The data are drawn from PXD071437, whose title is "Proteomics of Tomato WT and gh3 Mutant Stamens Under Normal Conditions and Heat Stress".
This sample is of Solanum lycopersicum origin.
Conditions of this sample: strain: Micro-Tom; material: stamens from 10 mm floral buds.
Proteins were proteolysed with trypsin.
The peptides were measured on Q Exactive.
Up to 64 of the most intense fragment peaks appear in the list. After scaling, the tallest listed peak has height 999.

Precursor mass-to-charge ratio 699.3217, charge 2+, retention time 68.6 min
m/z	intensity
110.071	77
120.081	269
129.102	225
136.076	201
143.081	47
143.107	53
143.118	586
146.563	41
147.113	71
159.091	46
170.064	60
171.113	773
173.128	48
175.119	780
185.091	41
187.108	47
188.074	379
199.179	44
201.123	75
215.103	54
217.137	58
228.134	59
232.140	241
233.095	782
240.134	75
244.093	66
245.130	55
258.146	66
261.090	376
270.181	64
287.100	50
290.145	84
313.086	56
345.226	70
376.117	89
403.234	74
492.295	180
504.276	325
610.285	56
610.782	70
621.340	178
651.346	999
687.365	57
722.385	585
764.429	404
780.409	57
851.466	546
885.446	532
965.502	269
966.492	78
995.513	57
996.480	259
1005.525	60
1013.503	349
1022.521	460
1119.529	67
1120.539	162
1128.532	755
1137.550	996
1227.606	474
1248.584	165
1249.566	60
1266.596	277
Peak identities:
175.12  y1+ +R
290.15  y2+ +D
504.28  y4+ +TL
651.35  y5+ +F
764.43  y6+ +I
851.47  y7+ +S
965.50  y8+ +N
1022.52  y9+ +G
1137.55  y10+ +D
1266.60  y11+ +E
261.09  b2+ +ME
376.12  b3+ +D
1248.58  y11-H2O+
1249.57  y11-NH3+
233.10  a2+
173.13  internal SI-CO
201.12  internal SI
287.10  internal DGN
120.08  Imm-F
Call: MEDGNSIFTLDR
Posterior probability: 99%
Molecular formula: C58H92N16O22S; Theoretical neutral mass: 1396.6293 Da; Precursor error: -0.3 ppm; Matched intensity: 48%; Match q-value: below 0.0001; Source protein: Phytocyanin domain-containing protein (A0A3Q7J5A2); Residues: 87-98; Species: Solanum lycopersicum